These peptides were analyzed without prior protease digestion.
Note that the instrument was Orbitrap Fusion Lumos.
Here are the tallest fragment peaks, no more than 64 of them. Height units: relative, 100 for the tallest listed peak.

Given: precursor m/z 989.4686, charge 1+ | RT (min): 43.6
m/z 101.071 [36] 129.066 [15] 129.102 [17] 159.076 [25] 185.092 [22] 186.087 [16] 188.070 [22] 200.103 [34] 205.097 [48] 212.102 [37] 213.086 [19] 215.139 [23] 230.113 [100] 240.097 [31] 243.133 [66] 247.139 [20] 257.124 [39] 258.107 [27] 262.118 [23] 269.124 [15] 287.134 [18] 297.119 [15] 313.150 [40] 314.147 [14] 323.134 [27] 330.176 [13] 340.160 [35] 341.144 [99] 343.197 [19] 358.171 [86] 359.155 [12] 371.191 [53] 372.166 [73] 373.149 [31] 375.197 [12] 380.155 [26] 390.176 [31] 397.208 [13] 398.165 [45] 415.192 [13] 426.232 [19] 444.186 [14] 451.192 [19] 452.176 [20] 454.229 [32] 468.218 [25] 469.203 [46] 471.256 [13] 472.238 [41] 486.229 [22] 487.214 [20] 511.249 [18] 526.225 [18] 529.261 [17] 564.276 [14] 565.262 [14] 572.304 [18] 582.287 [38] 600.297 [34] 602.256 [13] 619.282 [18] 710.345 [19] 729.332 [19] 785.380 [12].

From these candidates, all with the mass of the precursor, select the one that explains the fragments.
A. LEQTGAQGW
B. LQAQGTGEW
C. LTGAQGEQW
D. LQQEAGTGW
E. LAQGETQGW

A, peptide LEQTGAQGW. Matched b and y ions per candidate: 10 for A, 2 for B, 5 for C, 3 for D and 5 for E.

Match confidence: very high
Assignments: y1+ = 205.097, y2+ = 262.118, y3+ = 390.176, y6+ = 619.282, b2+ = 243.133, b3+ = 371.191, b4+ = 472.238, b5+ = 529.261, b6+ = 600.297, b8+ = 785.380, y3-H2O+ = 372.166, y4-NH3+ = 444.186, y6-NH3+ = 602.256, y7-H2O+ = 729.332, b4-H2O+ = 454.229, b5-H2O+ = 511.249, b6-H2O+ = 582.287, b7-H2O+ = 710.345, a2+ = 215.139, a3+ = 343.197, a6+ = 572.304, TGA-H2O internal = 212.102, TGA internal = 230.113, GAQ internal = 257.124, QTG-H2O internal = 269.124, QTG internal = 287.134, GAQG internal = 314.147, EQT-H2O internal = 341.144, QTGA internal = 358.171, EQT internal = 359.155, imm(Q) = 101.071